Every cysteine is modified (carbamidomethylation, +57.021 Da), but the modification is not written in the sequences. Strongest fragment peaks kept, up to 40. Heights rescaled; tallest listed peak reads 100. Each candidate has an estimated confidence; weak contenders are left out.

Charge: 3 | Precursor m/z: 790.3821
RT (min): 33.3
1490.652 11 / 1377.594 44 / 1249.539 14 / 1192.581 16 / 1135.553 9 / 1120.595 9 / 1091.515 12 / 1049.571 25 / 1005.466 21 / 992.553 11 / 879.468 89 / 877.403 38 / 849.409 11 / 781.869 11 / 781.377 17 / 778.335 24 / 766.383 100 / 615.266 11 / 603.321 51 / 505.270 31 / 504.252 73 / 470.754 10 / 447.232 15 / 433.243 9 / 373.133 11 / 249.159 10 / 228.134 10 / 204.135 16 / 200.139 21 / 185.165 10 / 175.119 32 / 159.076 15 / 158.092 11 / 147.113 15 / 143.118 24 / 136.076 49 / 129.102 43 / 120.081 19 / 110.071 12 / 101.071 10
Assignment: AEREEYVQEDAGIIYVGSANR (firm)
Elemental formula: C101H157N29O37 | Theoretical neutral mass: 2368.1295 Da | Precursor mass error: -2.1 ppm | Matched intensity: 72% | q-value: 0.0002 | Protein match: protein-glutamine gamma-glutamyltransferase (TGM3, F6YMM5) | Position in protein: 151-171 | Species: Equus caballus | Precursor neutral mass: 2368.124 Da | Order not fixed by the main ion series: A1-E5, E9-D10, S18-N20
Explained peaks: 175.119: y1; 447.232: y4; 504.252: y5; 603.321: y6; 766.383: y7; 879.468: y8; 992.553: y9; 1049.571: y10; 615.266: b5; 778.335: b6; 877.403: b7; 1005.466: b8; 1249.539: b10; 1377.594: b12; 158.092: y1-NH3; 849.409: a7; 159.076: SA internal; 200.139: VQ-CO internal; 228.134: VQ internal; 373.133: QED internal; 433.243: IYVG internal; 101.071: immonium Q; 136.076: immonium Y

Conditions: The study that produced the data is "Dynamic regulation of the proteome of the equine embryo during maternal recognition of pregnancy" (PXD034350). The origin of the sample is Equus caballus. Digestion: trypsin. MS2 spectra: HCD, acquired on Q Exactive HF.